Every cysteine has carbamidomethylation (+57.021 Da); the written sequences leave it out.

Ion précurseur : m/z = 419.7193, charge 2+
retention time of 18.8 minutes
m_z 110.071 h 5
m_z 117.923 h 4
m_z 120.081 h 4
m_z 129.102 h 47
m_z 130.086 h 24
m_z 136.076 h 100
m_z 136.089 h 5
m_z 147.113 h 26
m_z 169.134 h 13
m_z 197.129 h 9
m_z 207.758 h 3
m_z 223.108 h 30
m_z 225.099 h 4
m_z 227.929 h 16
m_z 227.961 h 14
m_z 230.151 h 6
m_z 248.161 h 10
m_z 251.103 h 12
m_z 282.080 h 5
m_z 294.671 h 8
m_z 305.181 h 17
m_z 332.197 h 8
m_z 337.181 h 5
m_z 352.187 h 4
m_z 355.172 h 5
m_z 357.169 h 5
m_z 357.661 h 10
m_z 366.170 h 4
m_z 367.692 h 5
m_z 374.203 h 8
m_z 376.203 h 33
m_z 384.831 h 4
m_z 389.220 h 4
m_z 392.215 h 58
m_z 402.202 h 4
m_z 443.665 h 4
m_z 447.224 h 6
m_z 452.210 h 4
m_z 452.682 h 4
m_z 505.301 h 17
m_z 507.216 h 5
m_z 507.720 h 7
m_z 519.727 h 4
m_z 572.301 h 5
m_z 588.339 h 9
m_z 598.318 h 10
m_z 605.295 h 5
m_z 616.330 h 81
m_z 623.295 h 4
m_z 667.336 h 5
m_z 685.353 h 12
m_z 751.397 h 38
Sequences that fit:
1. SYT(-18.01)LSGTK - fairly confident
Mods: dehydration on T3
Elemental formula: C37H59N9O13
Calculated monoisotopic mass: 837.4232 Da
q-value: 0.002
Stretches of unproven order: none
Peaks accounted for: 147.113 -> y1, 248.161 -> y2, 305.181 -> y3, 392.215 -> y4, 505.301 -> y5, 588.339 -> y6, 294.671 -> y6²⁺, 751.397 -> y7, 376.203 -> y7²⁺, 251.103 -> b2, 447.224 -> b4, 129.102 -> y1-H2O, 130.086 -> y1-NH3, 230.151 -> y2-H2O, 374.203 -> y4-H2O, 367.692 -> y7-NH3²⁺, 223.108 -> a2, 169.134 -> int T(-18.01)L-CO, 197.129 -> int T(-18.01)L, 136.076 -> imm Y

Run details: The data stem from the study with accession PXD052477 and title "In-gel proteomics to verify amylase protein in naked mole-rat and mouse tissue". The study's record names Mus musculus and Heterocephalus glaber. Protease used: trypsin. These are HCD spectra acquired on Orbitrap Exploris 480.